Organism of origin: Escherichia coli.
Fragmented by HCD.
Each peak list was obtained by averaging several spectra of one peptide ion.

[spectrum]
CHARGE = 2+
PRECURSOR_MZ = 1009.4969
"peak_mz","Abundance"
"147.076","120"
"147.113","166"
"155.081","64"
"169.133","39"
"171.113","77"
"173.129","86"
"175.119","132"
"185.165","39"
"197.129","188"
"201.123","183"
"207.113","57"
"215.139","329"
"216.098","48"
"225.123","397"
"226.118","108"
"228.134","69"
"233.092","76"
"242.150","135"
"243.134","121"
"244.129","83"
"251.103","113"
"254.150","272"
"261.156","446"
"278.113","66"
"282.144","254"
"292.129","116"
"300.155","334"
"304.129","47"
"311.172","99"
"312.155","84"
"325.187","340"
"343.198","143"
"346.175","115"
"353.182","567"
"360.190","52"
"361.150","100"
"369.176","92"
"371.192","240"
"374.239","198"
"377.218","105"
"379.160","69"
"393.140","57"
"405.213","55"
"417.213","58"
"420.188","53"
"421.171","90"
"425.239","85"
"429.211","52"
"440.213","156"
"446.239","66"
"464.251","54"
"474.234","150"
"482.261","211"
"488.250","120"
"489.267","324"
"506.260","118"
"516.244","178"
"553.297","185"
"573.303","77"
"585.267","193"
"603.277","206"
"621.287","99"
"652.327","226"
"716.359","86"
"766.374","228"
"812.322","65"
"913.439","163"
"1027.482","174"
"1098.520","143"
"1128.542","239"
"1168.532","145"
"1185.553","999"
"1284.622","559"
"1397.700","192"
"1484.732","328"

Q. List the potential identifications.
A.
  ELGAYSLVGTNFNYDINK [0.99]

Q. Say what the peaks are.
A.
147.113,y1
261.156,y2
374.239,y3
489.267,y4
652.327,y5
766.374,y6
913.439,y7
1027.482,y8
1128.542,y9
1185.553,y10
1284.622,y11
1397.700,y12
1484.732,y13
243.134,b2
300.155,b3
371.192,b4
621.287,b6
244.129,y2-NH3
1168.532,y10-NH3
225.123,b2-H2O
282.144,b3-H2O
353.182,b4-H2O
516.244,b5-H2O
603.277,b6-H2O
716.359,b7-H2O
215.139,a2
343.198,a4
171.113,int. LG
173.129,int. SL-CO
201.123,int. SL
216.098,int. TN
228.134,int. IN
233.092,int. YS-H2O
242.150,int. LGA
251.103,int. YS
278.113,int. NY
292.129,int. GAY
379.160,int. GAYS
393.140,int. NYD
405.213,int. LGAY
420.188,int. GTNF